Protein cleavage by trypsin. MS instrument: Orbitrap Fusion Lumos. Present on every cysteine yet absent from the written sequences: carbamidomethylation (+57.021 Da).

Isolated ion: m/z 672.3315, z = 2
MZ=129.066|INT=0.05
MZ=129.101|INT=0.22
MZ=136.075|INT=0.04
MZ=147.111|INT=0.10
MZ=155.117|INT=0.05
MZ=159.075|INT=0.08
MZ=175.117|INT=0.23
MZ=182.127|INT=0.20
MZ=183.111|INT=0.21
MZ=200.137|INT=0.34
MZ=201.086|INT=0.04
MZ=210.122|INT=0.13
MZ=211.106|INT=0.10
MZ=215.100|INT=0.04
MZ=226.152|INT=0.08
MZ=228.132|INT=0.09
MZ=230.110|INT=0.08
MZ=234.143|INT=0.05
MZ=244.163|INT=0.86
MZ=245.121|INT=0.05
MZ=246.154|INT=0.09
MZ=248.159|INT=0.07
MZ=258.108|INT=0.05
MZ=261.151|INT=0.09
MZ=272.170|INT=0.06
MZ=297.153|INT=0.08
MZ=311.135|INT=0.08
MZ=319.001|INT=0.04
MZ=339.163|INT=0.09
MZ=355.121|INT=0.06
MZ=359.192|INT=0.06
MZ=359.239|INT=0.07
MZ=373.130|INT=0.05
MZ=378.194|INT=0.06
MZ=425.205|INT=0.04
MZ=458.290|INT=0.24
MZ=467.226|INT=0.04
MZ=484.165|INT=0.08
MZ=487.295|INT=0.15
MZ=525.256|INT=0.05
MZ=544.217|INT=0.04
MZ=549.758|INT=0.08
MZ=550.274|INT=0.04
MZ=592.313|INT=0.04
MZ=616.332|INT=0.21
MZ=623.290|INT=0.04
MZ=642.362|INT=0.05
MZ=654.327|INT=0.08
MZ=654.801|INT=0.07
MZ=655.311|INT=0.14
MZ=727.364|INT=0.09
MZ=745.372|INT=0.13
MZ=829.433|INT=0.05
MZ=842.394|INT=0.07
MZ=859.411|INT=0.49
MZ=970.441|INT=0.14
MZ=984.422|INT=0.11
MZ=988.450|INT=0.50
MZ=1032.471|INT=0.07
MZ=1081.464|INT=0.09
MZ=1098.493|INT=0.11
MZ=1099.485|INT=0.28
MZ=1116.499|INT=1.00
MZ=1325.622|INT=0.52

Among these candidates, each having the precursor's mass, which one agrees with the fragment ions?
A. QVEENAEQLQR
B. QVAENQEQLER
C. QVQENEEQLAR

Option C: QVQENEEQLAR. Totals of matched b and y ions: 2 for A, 2 for B and 9 for C.

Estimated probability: 99%
Identified fragments: 175.117 -> y1, 200.137 -> a2, 210.122 -> b2-H2O, 211.106 -> b2-NH3, 228.132 -> b2, 246.154 -> y2, 339.163 -> b3-NH3, 355.121 -> int ENE-H2O, 359.239 -> y3, 373.130 -> int ENE, 467.226 -> b4-H2O, 487.295 -> y4, 549.758 -> y9-H2O++, 616.332 -> y5, 727.364 -> y6-H2O, 745.372 -> y6, 842.394 -> y7-NH3, 859.411 -> y7, 970.441 -> y8-H2O, 988.450 -> y8, 1081.464 -> b9-NH3, 1098.493 -> b9, 1099.485 -> y9-NH3, 1116.499 -> y9